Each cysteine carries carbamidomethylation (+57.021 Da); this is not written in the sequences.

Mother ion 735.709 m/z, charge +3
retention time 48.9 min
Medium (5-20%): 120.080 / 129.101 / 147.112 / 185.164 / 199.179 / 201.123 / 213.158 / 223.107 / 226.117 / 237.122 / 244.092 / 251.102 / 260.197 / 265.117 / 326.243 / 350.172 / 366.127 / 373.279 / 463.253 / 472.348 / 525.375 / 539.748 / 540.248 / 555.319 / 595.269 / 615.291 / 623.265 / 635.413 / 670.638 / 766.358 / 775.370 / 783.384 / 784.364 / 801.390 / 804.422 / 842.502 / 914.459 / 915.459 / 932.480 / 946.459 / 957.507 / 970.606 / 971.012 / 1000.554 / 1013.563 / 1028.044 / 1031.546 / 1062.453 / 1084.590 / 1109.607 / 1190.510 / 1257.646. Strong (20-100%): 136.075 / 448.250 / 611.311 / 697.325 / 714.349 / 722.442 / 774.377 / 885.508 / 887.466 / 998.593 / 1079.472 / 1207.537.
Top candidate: QTTHFVSYDQLYSYVLLK
Reliability: secure
PTMs: none
Formula: C104H153N23O30
Cleavages seen: 12 of 17
Neutral mass: 2204.105 Da
Residues whose order the peaks leave open: Q1-F5, Y8-D9
Fragment ions: 147.11 = y1; 260.20 = y2; 373.28 = y3; 472.35 = y4; 635.41 = y5; 722.44 = y6; 885.51 = y7; 998.59 = y8; 615.29 = b5; 714.35 = b6; 801.39 = b7; 1079.47 = b9; 540.25 = b9++; 1207.54 = b10; 129.10 = y1-H2O; 1109.61 = y9-NH3; 555.32 = y9-NH3++; 697.33 = b6-NH3; 783.38 = b7-H2O; 784.36 = b7-NH3; 1062.45 = b9-NH3; 1190.51 = b10-NH3; 595.27 = b10-H2O++; 185.16 = VL-CO internal; 213.16 = VL internal; 223.11 = SY-CO internal; 244.09 = DQ internal; 251.10 = SY internal; 326.24 = VLL internal; 350.17 = VSY internal; 366.13 = SYD internal; 463.25 = SYVL internal; 120.08 = F immonium; 136.08 = Y immonium

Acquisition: Enzymatic digestion was performed using trypsin. Fragmentation by HCD; spectra measured on LTQ Orbitrap Elite.